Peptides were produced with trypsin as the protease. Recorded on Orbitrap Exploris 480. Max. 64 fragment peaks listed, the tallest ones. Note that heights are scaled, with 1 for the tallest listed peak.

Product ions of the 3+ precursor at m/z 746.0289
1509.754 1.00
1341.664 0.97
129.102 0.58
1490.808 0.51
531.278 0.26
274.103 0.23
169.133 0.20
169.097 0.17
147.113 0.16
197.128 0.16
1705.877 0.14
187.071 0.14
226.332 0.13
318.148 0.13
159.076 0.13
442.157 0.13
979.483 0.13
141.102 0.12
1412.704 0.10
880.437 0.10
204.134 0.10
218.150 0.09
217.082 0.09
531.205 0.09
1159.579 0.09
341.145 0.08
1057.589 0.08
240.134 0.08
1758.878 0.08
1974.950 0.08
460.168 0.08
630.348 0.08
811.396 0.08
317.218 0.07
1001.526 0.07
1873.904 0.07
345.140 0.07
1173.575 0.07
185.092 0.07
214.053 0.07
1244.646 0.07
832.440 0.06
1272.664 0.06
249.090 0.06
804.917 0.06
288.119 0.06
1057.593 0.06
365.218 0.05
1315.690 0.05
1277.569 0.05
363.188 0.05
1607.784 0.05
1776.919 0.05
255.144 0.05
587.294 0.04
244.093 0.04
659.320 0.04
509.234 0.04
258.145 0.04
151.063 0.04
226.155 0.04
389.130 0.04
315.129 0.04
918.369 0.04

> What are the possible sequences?
ADTGDAPVPAPAGDQKDVPASEK (0.99)

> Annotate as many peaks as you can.
129.102,y(1)-H2O
141.102,int(AP-CO)
147.113,y(1)
159.076,a(2)
169.097,int(AP)
169.133,int(PV-CO)
187.071,b(2)
197.128,int(PV)
217.082,int(DT)
240.134,int(APA)
244.093,int(DQ)
258.145,y(2)-H2O
274.103,int(DTG)
288.119,b(3)
341.145,int(GDAP)
345.140,b(4)
363.188,y(3)
365.218,int(APVP)
389.130,int(DTGD)
442.157,b(5)-H2O
460.168,b(5)
509.234,int(PAPAGD)
531.205,b(6)
531.278,y(5)
587.294,y(11)++
630.348,y(6)
804.917,y(16)++
1001.526,y(9)
1173.575,y(11)
1341.664,y(13)
1412.704,y(14)
1509.754,y(15)
1705.877,y(17)
1776.919,y(18)
1873.904,b(20)

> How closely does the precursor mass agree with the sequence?
The deviation from the calculated m/z of 746.0291 is -0.3 ppm.

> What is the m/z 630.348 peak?
m/z 630.348 is due to y(6), that is, the last 6 residues (VPASEK), charge 1+.

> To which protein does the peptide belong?
Nucleobindin-1 (Nucb1, Q63083), residues 420 to 442.